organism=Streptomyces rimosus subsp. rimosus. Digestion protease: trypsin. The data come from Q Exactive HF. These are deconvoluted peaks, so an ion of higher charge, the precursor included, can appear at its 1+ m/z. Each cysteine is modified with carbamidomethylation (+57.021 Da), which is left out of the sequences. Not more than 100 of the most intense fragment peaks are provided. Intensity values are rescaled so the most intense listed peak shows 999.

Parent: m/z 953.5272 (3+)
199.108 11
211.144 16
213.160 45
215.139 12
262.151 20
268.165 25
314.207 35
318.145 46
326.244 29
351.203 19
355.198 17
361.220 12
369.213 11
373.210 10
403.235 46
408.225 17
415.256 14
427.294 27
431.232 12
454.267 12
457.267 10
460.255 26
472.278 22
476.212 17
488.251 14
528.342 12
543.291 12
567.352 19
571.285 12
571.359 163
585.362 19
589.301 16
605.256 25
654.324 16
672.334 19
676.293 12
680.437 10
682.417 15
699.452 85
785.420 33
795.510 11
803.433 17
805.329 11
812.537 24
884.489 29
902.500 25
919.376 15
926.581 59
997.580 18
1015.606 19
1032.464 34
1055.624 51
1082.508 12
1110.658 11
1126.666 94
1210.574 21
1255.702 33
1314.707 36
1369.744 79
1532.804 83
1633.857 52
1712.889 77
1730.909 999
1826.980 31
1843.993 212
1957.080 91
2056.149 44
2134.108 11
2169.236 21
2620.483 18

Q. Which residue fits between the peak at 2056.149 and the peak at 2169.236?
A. A residue mass of 113.084, that of leucine or isoleucine (L/I), matches the observed gap of 113.087.

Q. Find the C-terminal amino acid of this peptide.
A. R, arginine.

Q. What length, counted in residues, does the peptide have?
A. Its length is 26 residues.

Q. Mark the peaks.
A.
- 262.151: y2
- 361.220: y3
- 571.359: y5
- 699.452: y6
- 812.537: y7
- 926.581: y8
- 1055.624: y9
- 1126.666: y10
- 1255.702: y11
- 1369.744: y12
- 1532.804: y13
- 1633.857: y14
- 1730.909: y15
- 1843.993: y16
- 1957.080: y17
- 2056.149: y18
- 2169.236: y19
- 318.145: b3
- 431.232: b4
- 488.251: b5
- 589.301: b6
- 803.433: b8
- 902.500: b9
- 795.510: y7-NH3
- 1712.889: y15-H2O
- 1826.980: y16-NH3
- 2620.483: y24-H2O
- 571.285: b6-H2O
- 672.334: b7-H2O
- 785.420: b8-H2O
- 884.489: b9-H2O
- 997.580: b10-H2O
- 1110.658: b11-H2O
- 403.235: a4
- 460.255: a5
- 199.108: internal PT
- 211.144: internal PL
- 213.160: internal LV
- 215.139: internal TL
- 268.165: internal GPL
- 314.207: internal TLV
- 326.244: internal LVI
- 369.213: internal PLGT
- 373.210: internal LGTT
- 415.256: internal TTLV
- 427.294: internal TLVI
- 476.212: internal PTYN
- 605.256: internal PTYNE
- 676.293: internal PTYNEA

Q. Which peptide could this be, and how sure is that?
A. YGPLGTTLVIIPTYNEAENIKPIVSR - 0.99

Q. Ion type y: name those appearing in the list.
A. y2, y3, y5, y6, y7, y8, y9, y10, y11, y12, y13, y14, y15, y16, y17, y18 and y19.

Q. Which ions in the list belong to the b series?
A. b3, b4, b5, b6, b8 and b9.

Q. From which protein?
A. Undecaprenyl-phosphate mannosyltransferase (SRIMR7_01155, A0ABY3YS72), residues 9 to 34.

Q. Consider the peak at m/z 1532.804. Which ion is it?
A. The peak at m/z 1532.804 is assigned to y13, which represents the last 13 residues (YNEAENIKPIVSR), charge 1+.